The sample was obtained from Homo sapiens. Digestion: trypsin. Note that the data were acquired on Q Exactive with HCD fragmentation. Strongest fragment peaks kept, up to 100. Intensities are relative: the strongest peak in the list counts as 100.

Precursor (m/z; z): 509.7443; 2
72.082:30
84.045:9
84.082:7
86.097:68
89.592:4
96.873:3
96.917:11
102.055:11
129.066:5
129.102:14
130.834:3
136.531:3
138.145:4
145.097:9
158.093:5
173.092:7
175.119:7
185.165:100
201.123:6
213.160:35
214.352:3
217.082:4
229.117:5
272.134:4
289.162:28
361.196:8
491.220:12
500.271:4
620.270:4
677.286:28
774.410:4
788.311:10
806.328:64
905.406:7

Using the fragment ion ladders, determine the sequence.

Given a precursor m/z of 509.7443 and a charge of 2+, the neutral mass equals 1017.474 Da.

y ladder (C-terminus first), start = water + proton (19.018):
y1 175.119: +156.101 = R
y2 289.162: +114.043 = N
y4 491.220: +202.058 = possibly A + M, or D + S (order not shown)
y5 620.270: +129.050 = E
y6 677.286: +57.016 = G
y7 806.328: +129.042 = E
y8 905.406: +99.078 = V
Delta mass, final y ion to intact peptide (MH+): 113.08 = L/I

The steps fix LVEGE<202.058>NR, where a mass stands for residues that they leave open. L is written for L/I.

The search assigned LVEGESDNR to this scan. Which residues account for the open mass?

The gap of 202.058 is SD, calculated 202.059.
Peptide mass: 1017.473 Da (calculated).

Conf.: 99%
Peak identities: 185.165: a2 | 86.097: immonium L/I | 806.328: y7 | 213.160: b2 | 72.082: immonium V | 289.162: y2 | 677.286: y6 | 491.220: y4 | 102.055: immonium E | 788.311: y7-H2O | 84.045: immonium E-H2O | 175.119: y1 | 905.406: y8 | 201.123: VE-CO internal | 229.117: VE internal | 158.093: y1-NH3 | 272.134: y2-NH3 | 217.082: ES internal | 620.270: y5